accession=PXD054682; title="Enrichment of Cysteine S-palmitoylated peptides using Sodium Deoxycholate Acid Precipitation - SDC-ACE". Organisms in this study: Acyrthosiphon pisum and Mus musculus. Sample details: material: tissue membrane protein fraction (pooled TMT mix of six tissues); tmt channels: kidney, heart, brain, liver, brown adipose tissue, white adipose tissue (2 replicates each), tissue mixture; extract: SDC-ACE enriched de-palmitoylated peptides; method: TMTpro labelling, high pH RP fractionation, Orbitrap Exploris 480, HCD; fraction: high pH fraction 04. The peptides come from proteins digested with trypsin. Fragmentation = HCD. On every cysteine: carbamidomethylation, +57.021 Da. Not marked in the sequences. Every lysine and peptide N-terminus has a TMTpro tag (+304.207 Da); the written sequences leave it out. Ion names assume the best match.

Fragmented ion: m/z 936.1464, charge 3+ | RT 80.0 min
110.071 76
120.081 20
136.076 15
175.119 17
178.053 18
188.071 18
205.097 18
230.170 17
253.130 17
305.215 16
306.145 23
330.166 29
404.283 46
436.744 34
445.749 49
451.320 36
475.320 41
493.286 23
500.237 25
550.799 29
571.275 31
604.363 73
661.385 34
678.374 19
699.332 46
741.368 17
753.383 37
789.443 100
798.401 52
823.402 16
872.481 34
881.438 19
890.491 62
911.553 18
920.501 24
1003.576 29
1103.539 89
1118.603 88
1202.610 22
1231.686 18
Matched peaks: 110.071 imm. H, 205.097 y1, 305.215 tag ion, 306.145 y2, 330.166 int. TLD, 404.283 b1, 475.320 b2, 500.237 int. PGHAH, 571.275 int. PGHAHA, 604.363 b3, 661.385 b4, 741.368 y6, 789.443 b5, 872.481 b6-H2O, 890.491 b6, 1003.576 b7, 1103.539 y10, 1118.603 b8, 1202.610 y11, 1231.686 b9
Top candidate: VAEGQTLDLNCVVPGHAHAQVTW
Probability correct: 0.99
Mods: only the fixed ones
Theoretical neutral mass: 2805.4193 Da
Precursor mass error: -0.7 ppm
Explained intensity: 62%
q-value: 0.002
From protein: Basement membrane-specific heparan sulfate proteoglycan core protein (Hspg2, Q05793)
Organism: Mus musculus
Peptide ends: one end was not made by the enzyme
Order not fixed by the main ion series: N10-V12, P14-A17, H18-V21